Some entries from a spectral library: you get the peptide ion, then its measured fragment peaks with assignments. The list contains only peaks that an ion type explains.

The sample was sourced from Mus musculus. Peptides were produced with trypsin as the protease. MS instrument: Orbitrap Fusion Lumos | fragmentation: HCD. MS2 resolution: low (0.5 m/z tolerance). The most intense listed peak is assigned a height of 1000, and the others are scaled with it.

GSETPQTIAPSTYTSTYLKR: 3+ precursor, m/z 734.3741
<pre>
127.09 Th, 115 b2-H2O
136.09 Th, 233 Y immonium
145.12 Th, 126 b2
175.08 Th, 294 y1
256.10 Th, 208 b3-H2O
375.15 Th, 199 b4
609.92 Th, 1000 y16+++
658.98 Th, 291 y11++
694.51 Th, 604 y12++
801.66 Th, 296 y14++
868.55 Th, 180 y7
913.93 Th, 270 y16++
964.91 Th, 229 y17++
1316.81 Th, 258 y11
1317.83 Th, 222 y11 isotope
1387.94 Th, 117 y12
</pre>
Confidence: 0.99